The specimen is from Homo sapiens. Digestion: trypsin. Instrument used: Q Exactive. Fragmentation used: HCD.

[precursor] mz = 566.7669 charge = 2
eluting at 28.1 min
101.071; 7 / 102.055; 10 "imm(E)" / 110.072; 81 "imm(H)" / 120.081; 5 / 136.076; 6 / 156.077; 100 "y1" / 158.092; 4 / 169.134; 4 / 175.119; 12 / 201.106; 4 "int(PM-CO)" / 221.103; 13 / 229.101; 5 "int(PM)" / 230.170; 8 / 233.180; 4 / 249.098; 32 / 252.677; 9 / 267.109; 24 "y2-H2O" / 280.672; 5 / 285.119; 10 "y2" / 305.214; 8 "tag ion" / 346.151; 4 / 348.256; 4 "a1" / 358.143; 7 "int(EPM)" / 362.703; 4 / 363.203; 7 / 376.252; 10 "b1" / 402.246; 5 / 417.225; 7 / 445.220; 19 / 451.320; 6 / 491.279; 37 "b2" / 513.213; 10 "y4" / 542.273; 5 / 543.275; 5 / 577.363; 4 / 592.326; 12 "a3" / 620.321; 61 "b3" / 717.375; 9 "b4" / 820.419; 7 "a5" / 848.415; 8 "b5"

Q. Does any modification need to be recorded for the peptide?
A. Yes, the peptide bears a TMTpro tag on the N-terminus.

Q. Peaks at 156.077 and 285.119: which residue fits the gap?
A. A residue mass of 129.043, that of glutamate (E), matches the observed gap of 129.042.

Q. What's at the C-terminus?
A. Histidine (H)

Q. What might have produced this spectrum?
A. [+304.2071]-ADEPMEH
Conf.: very strong, 99%

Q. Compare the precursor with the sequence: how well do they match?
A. Calculation gives m/z 566.7668, hence an error of +0.1 ppm.

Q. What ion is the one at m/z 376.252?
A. The ion b1 accounts for m/z 376.252: the first residue (A), charge 1+.

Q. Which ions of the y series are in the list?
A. y1, y2 and y4.

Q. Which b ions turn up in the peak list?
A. b1, b2, b3, b4 and b5.